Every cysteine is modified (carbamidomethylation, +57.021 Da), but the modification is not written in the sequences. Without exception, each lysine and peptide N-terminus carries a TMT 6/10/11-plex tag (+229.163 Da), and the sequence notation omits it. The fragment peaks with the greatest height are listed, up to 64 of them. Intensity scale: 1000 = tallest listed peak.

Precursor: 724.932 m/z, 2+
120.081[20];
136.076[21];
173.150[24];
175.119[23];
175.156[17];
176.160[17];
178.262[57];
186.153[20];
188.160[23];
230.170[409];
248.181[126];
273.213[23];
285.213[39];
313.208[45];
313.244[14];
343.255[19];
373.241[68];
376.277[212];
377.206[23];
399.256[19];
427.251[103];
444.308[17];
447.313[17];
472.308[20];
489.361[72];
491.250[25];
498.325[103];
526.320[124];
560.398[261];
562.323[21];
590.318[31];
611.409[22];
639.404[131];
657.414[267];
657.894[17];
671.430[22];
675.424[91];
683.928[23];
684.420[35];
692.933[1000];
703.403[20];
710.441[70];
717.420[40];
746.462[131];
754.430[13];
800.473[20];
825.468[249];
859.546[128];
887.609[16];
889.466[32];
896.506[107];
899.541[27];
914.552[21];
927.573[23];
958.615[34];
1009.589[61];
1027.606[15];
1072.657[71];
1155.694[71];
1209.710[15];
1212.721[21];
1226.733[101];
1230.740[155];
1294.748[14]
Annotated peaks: 376.277 = y(1) | 489.361 = y(2) | 560.398 = y(3) | 675.424 = y(4) | 746.462 = y(5) | 859.546 = y(6) | 958.615 = y(7) | 1072.657 = y(8) | 377.206 = b(1) | 491.250 = b(2) | 590.318 = b(3) | 703.403 = b(4) | 889.466 = b(6) | 657.414 = y(4)-H2O | 427.251 = b(2)-CH4SO | 526.320 = b(3)-CH4SO | 639.404 = b(4)-CH4SO | 710.441 = b(5)-CH4SO | 825.468 = b(6)-CH4SO | 896.506 = b(7)-CH4SO | 1009.589 = b(8)-CH4SO | 562.323 = a(3) | 692.933 = precursor-CH4SO²⁺ | 230.170 = tag ion
Peptide call: M(ox)NVLADALK
Confidence: 0.99
Not ruled out: n/a
PTMs: oxidation on M1; Chemical formula: C58[13C]8H115N13[15N]2O18S; Calculated mass: 1447.8474 Da; Order not fixed by the main ion series: none

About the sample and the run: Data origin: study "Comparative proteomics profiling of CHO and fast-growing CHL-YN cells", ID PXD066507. The sample was prepared from Cricetulus griseus. Recorded for this sample: tmt channels: CHO-K1-IgG cells, CHL-YN-IgG cells, lung tissue (triplicates); fraction: 12. Protease used: trypsin. Acquisition: HCD on Orbitrap Fusion Lumos.